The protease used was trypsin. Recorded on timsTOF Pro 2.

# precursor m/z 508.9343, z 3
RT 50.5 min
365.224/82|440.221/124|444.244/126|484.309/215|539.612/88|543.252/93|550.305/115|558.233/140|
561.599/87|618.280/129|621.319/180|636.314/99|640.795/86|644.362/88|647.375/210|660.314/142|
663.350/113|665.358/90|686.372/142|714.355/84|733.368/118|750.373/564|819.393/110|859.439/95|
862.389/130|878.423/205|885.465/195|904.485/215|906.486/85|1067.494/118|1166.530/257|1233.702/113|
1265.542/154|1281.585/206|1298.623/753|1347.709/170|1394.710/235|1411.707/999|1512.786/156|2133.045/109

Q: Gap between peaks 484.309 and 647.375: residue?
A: A difference of 163.066 is observed; it matches tyrosine (Y), residue mass 163.063.

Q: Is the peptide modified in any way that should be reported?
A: Yep: oxidation on M9 and deamidation on N10.

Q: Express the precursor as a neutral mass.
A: A neutral mass of 1523.781 Da follows from (m/z − 1.00728) × 3.

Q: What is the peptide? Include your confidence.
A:
1. LLKEYQELM[Oxidation]N[Deamidated]VK | good

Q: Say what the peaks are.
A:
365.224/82 ?|440.221/124 ?|444.244/126 y4-CH4SO|484.309/215 b4|539.612/88 ?|543.252/93 ?|550.305/115 ?|558.233/140 ?|
561.599/87 ?|618.280/129 ?|621.319/180 y5|636.314/99 ?|640.795/86 ?|644.362/88 ?|647.375/210 b5|660.314/142 ?|
663.350/113 ?|665.358/90 ?|686.372/142 y6-CH4SO|714.355/84 ?|733.368/118 ?|750.373/564 y6|819.393/110 ?|859.439/95 ?|
862.389/130 ?|878.423/205 y7|885.465/195 ?|904.485/215 b7|906.486/85 ?|1067.494/118 ?|1166.530/257 ?|1233.702/113 ?|
1265.542/154 ?|1281.585/206 y10-NH3|1298.623/753 y10|1347.709/170 y11-CH4SO|1394.710/235 ?|1411.707/999 y11|1512.786/156 ?|2133.045/109 ?

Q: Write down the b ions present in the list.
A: b4, b5 and b7.

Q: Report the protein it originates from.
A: Keratin, type II cytoskeletal 6A (KRT6A, P02538), residues 444 to 455 (shared; other genes: 2).